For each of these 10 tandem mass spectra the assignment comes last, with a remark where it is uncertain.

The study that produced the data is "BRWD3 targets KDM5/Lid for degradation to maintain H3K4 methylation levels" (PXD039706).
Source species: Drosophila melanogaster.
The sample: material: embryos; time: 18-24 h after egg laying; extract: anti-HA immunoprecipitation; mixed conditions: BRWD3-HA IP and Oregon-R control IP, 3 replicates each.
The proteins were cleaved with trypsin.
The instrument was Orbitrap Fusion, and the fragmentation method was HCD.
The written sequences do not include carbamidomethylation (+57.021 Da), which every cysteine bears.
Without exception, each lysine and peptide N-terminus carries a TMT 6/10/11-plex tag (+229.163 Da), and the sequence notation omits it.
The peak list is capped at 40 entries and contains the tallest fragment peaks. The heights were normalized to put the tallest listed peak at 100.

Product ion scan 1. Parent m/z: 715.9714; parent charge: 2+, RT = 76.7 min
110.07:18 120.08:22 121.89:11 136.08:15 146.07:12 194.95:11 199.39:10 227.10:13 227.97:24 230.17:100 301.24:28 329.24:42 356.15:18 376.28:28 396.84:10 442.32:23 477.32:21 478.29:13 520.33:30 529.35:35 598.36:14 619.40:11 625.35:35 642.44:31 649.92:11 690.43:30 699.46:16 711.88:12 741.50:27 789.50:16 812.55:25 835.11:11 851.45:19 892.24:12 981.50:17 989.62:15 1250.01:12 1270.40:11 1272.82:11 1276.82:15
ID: VLSLVAVGSK (prob. 99%)
Labelled peaks: {"230.17": "intact tag", "329.24": "b1", "529.35": "b3", "642.44": "b4", "520.33": "y3", "690.43": "y5", "376.28": "y1", "301.24": "a1", "741.50": "b5", "812.55": "b6", "442.32": "b2", "789.50": "y6", "989.62": "y8", "619.40": "y4"}

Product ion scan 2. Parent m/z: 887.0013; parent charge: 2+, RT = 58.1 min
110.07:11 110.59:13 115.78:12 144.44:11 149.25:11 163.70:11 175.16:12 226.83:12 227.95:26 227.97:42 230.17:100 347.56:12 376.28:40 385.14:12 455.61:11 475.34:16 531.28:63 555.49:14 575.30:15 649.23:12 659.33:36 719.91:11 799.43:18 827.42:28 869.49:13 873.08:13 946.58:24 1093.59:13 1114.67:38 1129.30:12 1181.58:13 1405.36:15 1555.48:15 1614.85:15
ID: WDQPAPSSTVVK (prob. 90%)
Labelled peaks: {"230.17": "intact tag", "531.28": "b2", "376.28": "y1", "1114.67": "y9", "659.33": "b3", "827.42": "b5", "946.58": "y7", "799.43": "a5", "475.34": "y2", "1181.58": "b9-H2O"}

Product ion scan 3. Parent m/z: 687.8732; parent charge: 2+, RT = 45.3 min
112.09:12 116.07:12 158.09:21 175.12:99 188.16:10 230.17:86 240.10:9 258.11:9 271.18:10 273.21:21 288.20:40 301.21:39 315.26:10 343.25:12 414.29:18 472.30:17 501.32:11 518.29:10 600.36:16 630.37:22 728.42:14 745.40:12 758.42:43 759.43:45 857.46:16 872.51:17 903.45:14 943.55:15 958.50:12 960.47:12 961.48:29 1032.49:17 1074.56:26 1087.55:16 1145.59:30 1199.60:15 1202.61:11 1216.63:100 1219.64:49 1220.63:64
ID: LEQQETELR (prob. 99%)
Labelled peaks: {"175.12": "y1", "230.17": "intact tag", "288.20": "y2", "158.09": "y1-NH3", "472.30": "b2", "1032.49": "y8", "600.36": "b3", "1087.55": "b7", "857.46": "b5", "903.45": "y7", "728.42": "b4", "343.25": "b1", "958.50": "b6", "112.09": "imm. R-NH3", "315.26": "a1", "271.18": "y2-NH3", "518.29": "y4"}

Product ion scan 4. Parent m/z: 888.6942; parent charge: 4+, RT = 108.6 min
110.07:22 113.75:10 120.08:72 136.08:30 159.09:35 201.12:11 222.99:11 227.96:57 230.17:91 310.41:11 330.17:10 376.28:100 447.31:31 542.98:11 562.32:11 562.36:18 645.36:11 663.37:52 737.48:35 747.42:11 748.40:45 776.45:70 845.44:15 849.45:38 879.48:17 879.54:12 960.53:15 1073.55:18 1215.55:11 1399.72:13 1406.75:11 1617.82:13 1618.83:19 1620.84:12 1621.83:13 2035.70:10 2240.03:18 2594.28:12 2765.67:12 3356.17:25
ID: ANFTLPSLEFGWFDDINYTELTGDEAK (prob. 90%)
Labelled peaks: {"376.28": "y1", "230.17": "intact tag", "120.08": "imm. F", "776.45": "b5", "663.37": "b4", "748.40": "y5", "849.45": "y6", "159.09": "imm. W", "447.31": "y2", "136.08": "imm. Y", "960.53": "b7", "645.36": "b4-H2O", "1406.75": "b11", "201.12": "internal SL", "562.32": "b3", "330.17": "internal SLE"}

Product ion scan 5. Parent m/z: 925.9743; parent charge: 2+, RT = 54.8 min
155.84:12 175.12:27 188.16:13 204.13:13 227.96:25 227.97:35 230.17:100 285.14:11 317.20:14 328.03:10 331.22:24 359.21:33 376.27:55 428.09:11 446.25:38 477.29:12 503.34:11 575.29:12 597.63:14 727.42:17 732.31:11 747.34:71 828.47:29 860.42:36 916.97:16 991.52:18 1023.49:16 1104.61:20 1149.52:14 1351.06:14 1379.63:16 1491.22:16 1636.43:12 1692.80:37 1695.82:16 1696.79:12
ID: TDEGDLYTTSYK (prob. 99%)
Labelled peaks: {"230.17": "intact tag", "747.34": "b5", "376.27": "y1", "446.25": "b2", "860.42": "b6", "828.47": "y5", "331.22": "b1", "1104.61": "y7", "991.52": "y6", "727.42": "y4", "916.97": "parent-H2O 2+", "1023.49": "b7", "575.29": "b3"}

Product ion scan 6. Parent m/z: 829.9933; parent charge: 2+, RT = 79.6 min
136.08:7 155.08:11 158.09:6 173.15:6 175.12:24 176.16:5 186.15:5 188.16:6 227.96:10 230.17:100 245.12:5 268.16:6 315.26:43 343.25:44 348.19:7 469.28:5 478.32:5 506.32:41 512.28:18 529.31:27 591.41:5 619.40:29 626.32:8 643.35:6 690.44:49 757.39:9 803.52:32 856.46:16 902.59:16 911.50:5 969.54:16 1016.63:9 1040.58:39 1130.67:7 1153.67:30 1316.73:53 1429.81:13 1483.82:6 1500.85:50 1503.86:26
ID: IYLAIVNNPGISR (prob. 99%)
Labelled peaks: {"230.17": "intact tag", "1316.73": "y12", "690.44": "b4", "343.25": "b1", "315.26": "a1", "506.32": "b2", "1040.58": "y10", "803.52": "b5", "1153.67": "y11", "619.40": "b3", "529.31": "y5", "175.12": "y1", "512.28": "y5-NH3", "902.59": "b6", "969.54": "y9", "856.46": "y8", "155.08": "internal PG", "1016.63": "b7", "757.39": "y7", "626.32": "y6-NH3", "348.19": "internal YLA", "136.08": "imm. Y", "1130.67": "b8", "643.35": "y6", "268.16": "internal PGI", "158.09": "y1-NH3", "591.41": "a3", "245.12": "y2-NH3", "478.32": "a2"}

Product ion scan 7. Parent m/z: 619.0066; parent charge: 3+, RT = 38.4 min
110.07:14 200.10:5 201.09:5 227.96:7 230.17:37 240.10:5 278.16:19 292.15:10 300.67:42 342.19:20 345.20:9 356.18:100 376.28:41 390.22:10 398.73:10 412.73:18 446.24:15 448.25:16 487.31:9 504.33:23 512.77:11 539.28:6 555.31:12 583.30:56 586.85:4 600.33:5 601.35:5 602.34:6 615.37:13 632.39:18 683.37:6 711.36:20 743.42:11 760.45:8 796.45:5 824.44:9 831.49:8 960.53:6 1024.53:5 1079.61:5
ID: DTHQIAEAQQQK (prob. 99%)
Labelled peaks: {"356.18": "b4 2+", "583.30": "b3", "376.28": "y1", "230.17": "intact tag", "504.33": "y2", "711.36": "b4", "632.39": "y3", "412.73": "b5 2+", "448.25": "b6 2+", "446.24": "b2", "110.07": "imm. H", "615.37": "y3-NH3", "555.31": "a3", "512.77": "b7 2+", "743.42": "y4-NH3", "292.15": "b3 2+", "487.31": "y2-NH3", "345.20": "b1", "831.49": "y5", "760.45": "y4", "960.53": "y6", "539.28": "b8-H2O 2+", "683.37": "a4", "1024.53": "b7", "201.09": "internal AE", "200.10": "internal AQ"}

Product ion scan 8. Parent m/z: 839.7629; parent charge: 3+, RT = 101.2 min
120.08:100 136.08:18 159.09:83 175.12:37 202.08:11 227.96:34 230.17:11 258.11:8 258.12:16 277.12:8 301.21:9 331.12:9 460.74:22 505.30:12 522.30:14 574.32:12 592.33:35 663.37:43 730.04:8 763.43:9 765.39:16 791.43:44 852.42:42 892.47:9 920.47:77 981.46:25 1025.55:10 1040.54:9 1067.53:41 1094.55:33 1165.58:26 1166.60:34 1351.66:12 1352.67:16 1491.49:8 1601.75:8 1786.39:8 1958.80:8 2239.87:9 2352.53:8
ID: AFGSAQEFVWALESNEYAIR (prob. 90%)
Labelled peaks: {"120.08": "imm. F", "159.09": "imm. W", "920.47": "b7", "791.43": "b6", "663.37": "b5", "852.42": "y7", "1067.53": "b8", "175.12": "y1", "592.33": "b4", "1166.60": "b9", "1094.55": "y9", "1165.58": "y10", "981.46": "y8", "136.08": "imm. Y", "1352.67": "y11 13C", "258.12": "internal WA", "765.39": "y6", "522.30": "y4", "574.32": "b4-H2O", "505.30": "b3", "1351.66": "y11", "230.17": "intact tag", "202.08": "internal SN", "763.43": "a6", "331.12": "internal ESN", "892.47": "a7", "301.21": "b1", "258.11": "internal QE", "277.12": "internal EF"}

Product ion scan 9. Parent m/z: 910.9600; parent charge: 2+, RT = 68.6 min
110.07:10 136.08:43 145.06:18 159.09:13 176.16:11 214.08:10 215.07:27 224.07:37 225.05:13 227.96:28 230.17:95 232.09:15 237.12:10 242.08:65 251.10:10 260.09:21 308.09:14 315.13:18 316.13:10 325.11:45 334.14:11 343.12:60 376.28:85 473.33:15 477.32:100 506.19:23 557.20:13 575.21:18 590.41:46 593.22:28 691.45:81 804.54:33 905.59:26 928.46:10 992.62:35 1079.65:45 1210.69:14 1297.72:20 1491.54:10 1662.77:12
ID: NGLESYCFNMK (prob. 60%); else anything else (prob. 40%)
Labelled peaks: {"230.17": "intact tag", "376.28": "y1", "136.08": "imm. Y", "928.46": "y5"}

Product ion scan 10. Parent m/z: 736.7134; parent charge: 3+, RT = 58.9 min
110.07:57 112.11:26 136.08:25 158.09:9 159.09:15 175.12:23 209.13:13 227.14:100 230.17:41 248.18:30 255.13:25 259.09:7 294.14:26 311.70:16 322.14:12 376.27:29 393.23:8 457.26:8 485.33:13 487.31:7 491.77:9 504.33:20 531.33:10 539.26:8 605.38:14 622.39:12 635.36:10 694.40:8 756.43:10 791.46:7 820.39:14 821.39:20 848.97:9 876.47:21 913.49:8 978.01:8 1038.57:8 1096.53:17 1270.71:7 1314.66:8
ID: TVTYTADDVHGFNAVVNR (prob. 90%)
Labelled peaks: {"110.07": "imm. H", "230.17": "intact tag", "136.08": "imm. Y", "175.12": "y1", "876.47": "y8", "1096.53": "b8", "531.33": "b3", "158.09": "y1-NH3", "694.40": "b4"}